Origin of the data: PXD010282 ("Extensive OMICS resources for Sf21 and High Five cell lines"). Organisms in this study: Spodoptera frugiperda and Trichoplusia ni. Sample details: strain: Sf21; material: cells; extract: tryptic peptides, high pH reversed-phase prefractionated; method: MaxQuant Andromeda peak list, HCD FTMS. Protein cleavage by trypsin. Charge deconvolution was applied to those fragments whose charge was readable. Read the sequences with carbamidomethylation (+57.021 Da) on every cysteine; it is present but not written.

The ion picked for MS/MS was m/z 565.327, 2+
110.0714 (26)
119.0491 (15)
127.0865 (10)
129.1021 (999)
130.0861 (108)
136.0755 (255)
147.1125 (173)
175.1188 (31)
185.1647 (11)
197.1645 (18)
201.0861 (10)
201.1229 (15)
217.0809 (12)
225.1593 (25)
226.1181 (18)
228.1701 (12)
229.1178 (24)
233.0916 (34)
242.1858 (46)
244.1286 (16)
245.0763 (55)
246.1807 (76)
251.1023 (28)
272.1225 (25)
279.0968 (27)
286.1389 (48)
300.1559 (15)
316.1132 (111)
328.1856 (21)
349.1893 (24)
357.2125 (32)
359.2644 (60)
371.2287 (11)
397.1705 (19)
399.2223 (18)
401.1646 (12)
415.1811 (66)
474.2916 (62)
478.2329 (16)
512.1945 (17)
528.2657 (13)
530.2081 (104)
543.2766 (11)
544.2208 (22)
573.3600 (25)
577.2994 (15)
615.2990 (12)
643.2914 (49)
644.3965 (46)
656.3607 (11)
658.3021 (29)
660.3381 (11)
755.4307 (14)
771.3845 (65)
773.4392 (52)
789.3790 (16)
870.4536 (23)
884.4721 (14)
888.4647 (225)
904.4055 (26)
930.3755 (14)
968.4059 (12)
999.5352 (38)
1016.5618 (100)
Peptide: LKDEAVDIVK
Confidence in the match: secure
Elemental formula: C50H88N12O17
Explained intensity: 70%
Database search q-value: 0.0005
Species: Spodoptera frugiperda
Observed mass: 1128.639 Da
Residues whose order the peaks leave open: none
Assigned peaks: 129.1021 y_1-18 | 888.4647 y_8 | 147.1125 y_1 | 316.1132 int(DEA) | 130.0861 y_1-17 | 1016.5618 y_9 | 246.1807 y_2 | 415.1811 int(DEAV) | 771.3845 b_7 | 474.2916 y_4 | 359.2644 y_3 | 773.4392 y_7 | 286.1389 int(AVD) | 242.1858 b_2 | 644.3965 y_6 | 999.5352 y_9-17 | 357.2125 b_3 | 573.3600 y_5 | 225.1593 b_2-17 | 870.4536 y_8-18 | 328.1856 int(VDI) | 399.2223 int(AVDI) | 300.1559 int(EAV) | 884.4721 b_8 | 755.4307 y_7-18 | 228.1701 y_2-18 | 656.3607 b_6